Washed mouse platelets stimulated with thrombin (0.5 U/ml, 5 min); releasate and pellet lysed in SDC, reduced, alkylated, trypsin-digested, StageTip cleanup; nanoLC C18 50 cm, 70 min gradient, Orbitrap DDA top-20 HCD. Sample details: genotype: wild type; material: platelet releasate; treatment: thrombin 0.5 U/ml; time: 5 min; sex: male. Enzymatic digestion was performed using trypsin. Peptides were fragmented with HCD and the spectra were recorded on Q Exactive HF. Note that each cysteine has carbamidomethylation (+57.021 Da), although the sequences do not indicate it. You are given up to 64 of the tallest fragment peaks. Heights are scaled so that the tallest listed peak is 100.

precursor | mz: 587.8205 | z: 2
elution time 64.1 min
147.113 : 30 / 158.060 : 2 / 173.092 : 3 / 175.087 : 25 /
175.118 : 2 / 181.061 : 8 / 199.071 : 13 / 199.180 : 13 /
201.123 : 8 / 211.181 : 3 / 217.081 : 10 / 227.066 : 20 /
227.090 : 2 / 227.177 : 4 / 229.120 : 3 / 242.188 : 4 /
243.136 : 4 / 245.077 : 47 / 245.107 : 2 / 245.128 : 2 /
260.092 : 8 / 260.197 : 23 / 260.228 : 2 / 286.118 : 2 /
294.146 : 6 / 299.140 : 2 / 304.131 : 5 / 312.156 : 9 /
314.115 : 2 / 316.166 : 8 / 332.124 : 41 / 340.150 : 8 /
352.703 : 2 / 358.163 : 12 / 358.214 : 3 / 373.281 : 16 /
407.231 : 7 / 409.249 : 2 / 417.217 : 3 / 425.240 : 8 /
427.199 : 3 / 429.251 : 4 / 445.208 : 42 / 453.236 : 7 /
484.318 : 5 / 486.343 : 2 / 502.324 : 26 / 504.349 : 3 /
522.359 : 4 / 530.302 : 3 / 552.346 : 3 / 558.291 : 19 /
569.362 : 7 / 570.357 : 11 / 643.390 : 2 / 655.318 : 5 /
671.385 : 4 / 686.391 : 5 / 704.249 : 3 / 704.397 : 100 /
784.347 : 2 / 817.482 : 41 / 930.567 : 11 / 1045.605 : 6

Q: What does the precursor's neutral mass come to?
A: That works out to 1173.626 Da: (m/z − 1.00728) × 2.

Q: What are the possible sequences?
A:
1) EDLIW[Oxidation]EILK, probability 0.90

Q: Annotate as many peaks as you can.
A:
* 147.113 = y1
* 199.180 = LI-CO internal
* 201.123 = DL-CO internal
* 217.081 = a2
* 227.066 = b2-H2O
* 227.177 = LI internal
* 229.120 = DL internal
* 242.188 = y2-H2O
* 243.136 = EI internal
* 245.077 = b2
* 260.197 = y2
* 304.131 = W[Oxidation]E-CO internal
* 314.115 = W[Oxidation]E-H2O internal
* 316.166 = IW[Oxidation] internal
* 332.124 = W[Oxidation]E internal
* 340.150 = b3-H2O
* 352.703 = y5 2+
* 358.163 = b3
* 373.281 = y3
* 409.249 = y6 2+
* 427.199 = IW[Oxidation]E-H2O internal
* 429.251 = LIW[Oxidation] internal
* 445.208 = IW[Oxidation]E internal
* 453.236 = b4-H2O
* 484.318 = y4-H2O
* 502.324 = y4
* 558.291 = LIW[Oxidation]E internal
* 686.391 = y5-H2O
* 704.397 = y5
* 784.347 = b6-H2O
* 817.482 = y6
* 930.567 = y7

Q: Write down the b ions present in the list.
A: b2 and b3.

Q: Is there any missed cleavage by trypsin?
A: Zero.